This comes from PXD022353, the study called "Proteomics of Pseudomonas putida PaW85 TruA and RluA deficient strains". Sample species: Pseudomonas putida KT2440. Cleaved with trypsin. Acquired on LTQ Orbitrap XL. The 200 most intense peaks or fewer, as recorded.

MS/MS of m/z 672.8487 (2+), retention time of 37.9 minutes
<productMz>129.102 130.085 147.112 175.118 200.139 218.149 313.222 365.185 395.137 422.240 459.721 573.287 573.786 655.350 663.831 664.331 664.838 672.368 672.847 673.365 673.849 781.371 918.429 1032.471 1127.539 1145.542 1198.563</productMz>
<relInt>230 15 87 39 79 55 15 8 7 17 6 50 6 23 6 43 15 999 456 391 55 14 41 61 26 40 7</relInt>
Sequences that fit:
1. AKINHETEGFAK (confidence 99%)
Modified residues: none | Molecular formula: C59H93N17O19 | Theoretical neutral mass: 1343.6834 Da | Precursor error: -0.4 ppm | Bonds covered: 7 of 11 | Observed mass: 1343.683 Da | Stretches of unproven order: A1-K2, E6-E8, G9-F10
Labelled peaks: 672.847 = precursor²⁺, 129.102 = y1-H2O, 147.112 = y1, 200.139 = b2, 1032.471 = y9, 218.149 = y2, 573.287 = y10²⁺, 664.331 = precursor-NH3²⁺, 918.429 = y8, 1127.539 = b10, 422.240 = y4, 664.838 = precursor-NH3²⁺ iso1, 313.222 = b3, 130.085 = y1-NH3, 781.371 = y7, 573.786 = y10²⁺ iso1, 459.721 = y8²⁺